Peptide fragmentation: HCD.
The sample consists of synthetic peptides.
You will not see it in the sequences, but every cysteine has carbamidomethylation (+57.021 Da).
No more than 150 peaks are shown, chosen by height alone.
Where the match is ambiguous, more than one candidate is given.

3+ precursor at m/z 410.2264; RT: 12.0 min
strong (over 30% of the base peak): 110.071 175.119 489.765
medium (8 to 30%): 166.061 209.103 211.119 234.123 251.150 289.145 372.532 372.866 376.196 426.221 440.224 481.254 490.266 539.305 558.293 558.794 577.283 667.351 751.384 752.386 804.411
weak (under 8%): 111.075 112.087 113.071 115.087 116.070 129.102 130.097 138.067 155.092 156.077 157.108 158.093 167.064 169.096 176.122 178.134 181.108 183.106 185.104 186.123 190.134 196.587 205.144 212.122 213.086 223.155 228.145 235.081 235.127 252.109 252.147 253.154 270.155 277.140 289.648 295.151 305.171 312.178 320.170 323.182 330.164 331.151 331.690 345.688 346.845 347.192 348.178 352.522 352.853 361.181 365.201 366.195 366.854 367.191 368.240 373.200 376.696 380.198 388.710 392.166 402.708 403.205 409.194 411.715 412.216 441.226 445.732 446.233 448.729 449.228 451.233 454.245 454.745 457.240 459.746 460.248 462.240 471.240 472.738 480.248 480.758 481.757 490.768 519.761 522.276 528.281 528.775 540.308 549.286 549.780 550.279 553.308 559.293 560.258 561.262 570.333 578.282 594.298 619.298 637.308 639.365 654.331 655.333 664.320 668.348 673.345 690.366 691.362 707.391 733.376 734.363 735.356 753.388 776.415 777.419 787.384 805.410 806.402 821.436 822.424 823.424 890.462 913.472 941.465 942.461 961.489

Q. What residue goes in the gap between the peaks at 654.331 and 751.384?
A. With a residue mass of 97.053, proline (P) matches the gap of 97.053.

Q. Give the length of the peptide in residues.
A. Residues: 10.

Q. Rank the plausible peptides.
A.
1) IHARPDLNHR	confident

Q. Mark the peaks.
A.
110.071	imm H
489.765	y8^2
175.119	y1
372.532	y9^3
539.305	y4
751.384	y6
490.266	y8^2 M+1
558.293	y9^2
440.224	internal ARPD
372.866	y9^3 M+1
558.794	y9^2 M+1
251.150	b2
209.103	internal HA
752.386	y6 M+1
376.196	y6^2
426.221	y3
481.254	y8-NH3^2
540.308	y4 M+1
228.145	internal AR
312.178	y2
490.768	y8^2 M+2
112.087	imm R-NH3
373.200	y9^3 M+2
295.151	y2-NH3
365.201	internal HAR
223.155	a2
158.093	y1-NH3
445.732	y7-NH3^2
549.780	y9-NH3^2
654.331	y5
181.108	internal HA-CO
690.366	b6
454.245	y7^2
734.363	y6-NH3
111.075	imm H M+1
441.226	internal ARPD M+1
522.276	y4-NH3
550.279	y9-NH3^2 M+1
481.757	y8-NH3^2 M+1
549.286	y9-H2O^2
213.086	internal PD
961.489	y8-NH3
753.388	y6 M+2
480.758	y8-H2O^2
559.293	y9^2 M+2
157.108	y1-H2O
376.696	y6^2 M+1
176.122	y1 M+1
446.233	y7-NH3^2 M+1
655.333	y5 M+1
637.308	y5-NH3
454.745	y7^2 M+1
252.109	internal NH
345.688	b6^2
673.345	b6-NH3
733.376	y6-H2O
270.155	y4^2
890.462	y7-NH3